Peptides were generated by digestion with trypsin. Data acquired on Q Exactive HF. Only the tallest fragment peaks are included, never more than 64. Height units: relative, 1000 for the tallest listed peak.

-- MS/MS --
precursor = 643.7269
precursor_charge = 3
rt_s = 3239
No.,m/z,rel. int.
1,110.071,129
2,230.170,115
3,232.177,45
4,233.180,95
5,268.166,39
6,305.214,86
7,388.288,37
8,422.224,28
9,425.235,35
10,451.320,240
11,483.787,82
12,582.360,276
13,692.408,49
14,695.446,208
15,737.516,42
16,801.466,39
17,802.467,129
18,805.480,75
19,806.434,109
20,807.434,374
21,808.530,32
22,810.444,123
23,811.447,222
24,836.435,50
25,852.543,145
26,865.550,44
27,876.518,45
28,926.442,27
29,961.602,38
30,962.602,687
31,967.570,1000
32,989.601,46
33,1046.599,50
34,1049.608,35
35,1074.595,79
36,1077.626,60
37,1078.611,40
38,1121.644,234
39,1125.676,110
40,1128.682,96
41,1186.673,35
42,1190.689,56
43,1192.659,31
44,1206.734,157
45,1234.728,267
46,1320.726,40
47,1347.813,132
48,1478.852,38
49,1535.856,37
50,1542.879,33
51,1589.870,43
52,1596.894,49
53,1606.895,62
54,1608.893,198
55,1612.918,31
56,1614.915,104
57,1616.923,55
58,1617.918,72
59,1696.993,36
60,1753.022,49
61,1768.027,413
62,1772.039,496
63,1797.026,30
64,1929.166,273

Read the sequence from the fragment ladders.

The 3+ precursor ion, m/z 643.7269, has neutral mass 1928.159 Da.

y fragments, read from the C-terminus, starting with one water and one proton (19.018):
y1 451.320: +432.302 = K(+304.21)
y2 582.360: +131.040 = M
y3 695.446: +113.086 = L/I
y4 808.530: +113.084 = L/I
y5 865.550: +57.020 = G
y6 962.602: +97.052 = P
y7 1077.626: +115.024 = D
y8 1192.659: +115.033 = D
Delta (MH+ - last y): 736.51 = K(+304.21) with the terminal +304.21

With a proton (1.007) as the starting point, the b ladder from the N-terminus reads:
b1 737.516: +736.509 = K(+304.21) with the terminal +304.21
b2 852.543: +115.027 = D
b3 967.570: +115.027 = D
b5 1121.644: +154.074 = a gap, perhaps G + P
b6 1234.728: +113.084 = L/I
b7 1347.813: +113.085 = L/I
b8 1478.852: +131.039 = M
Final b -> MH+ less water: 432.30 = K(+304.21)

The peptide assignment is (+304.21)-K(+304.21)DDPGIIMK(+304.21), for which the calculated mass is 1928.159 Da. The ladders do not distinguish L from I.

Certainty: 99%
Labelled peaks: 268.166 -> int(PGI) | 305.214 -> whole tag | 451.320 -> y1 | 582.360 -> y2 | 695.446 -> y3 | 737.516 -> b1 | 808.530 -> y4 | 852.543 -> b2 | 865.550 -> y5 | 962.602 -> y6 | 967.570 -> b3 | 1077.626 -> y7 | 1121.644 -> b5 | 1192.659 -> y8 | 1206.734 -> a6 | 1234.728 -> b6 | 1347.813 -> b7 | 1478.852 -> b8 | 1929.166 -> parent